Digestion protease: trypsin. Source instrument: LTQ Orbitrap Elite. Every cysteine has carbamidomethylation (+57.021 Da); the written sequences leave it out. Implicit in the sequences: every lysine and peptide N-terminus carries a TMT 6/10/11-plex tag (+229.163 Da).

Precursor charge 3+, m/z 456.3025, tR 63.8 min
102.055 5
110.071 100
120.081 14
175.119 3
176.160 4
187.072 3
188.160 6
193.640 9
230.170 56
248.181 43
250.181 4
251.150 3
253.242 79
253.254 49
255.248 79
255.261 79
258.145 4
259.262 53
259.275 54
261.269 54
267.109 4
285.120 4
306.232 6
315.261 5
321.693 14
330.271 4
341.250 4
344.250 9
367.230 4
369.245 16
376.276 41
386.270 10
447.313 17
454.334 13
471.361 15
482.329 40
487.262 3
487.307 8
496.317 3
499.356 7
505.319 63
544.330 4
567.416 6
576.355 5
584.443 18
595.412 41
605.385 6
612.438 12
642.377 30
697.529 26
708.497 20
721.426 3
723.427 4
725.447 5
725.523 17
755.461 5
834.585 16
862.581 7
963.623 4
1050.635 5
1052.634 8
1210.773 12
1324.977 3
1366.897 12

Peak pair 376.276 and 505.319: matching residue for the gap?
The peaks are 129.043 apart, matching glutamate (E) with residue mass 129.043.

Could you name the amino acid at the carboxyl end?
K, that is, lysine.

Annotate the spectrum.
102.06 (immonium E) | 110.07 (immonium H) | 193.64 (b1^2) | 230.17 (tag ion) | 250.18 (b2^2) | 321.69 (y3^2) | 376.28 (y1) | 386.27 (b1) | 471.36 (a2) | 482.33 (b2-17) | 487.31 (y2-18) | 496.32 (b6^2) | 499.36 (b2) | 505.32 (y2) | 584.44 (a3) | 595.41 (b3-17) | 612.44 (b3) | 642.38 (y3) | 697.53 (a4) | 708.50 (b4-17) | 725.52 (b4) | 755.46 (y4) | 834.59 (a5) | 862.58 (b5) | 963.62 (y6-18) | 1366.90 (precursor)

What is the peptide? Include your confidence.
1) RLILHEK (prob. 90%)

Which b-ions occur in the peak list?
b1, b2, b3, b4, b5 and b6.

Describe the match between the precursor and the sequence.
Taking 456.3027 as the calculated m/z, the error equals -0.4 ppm.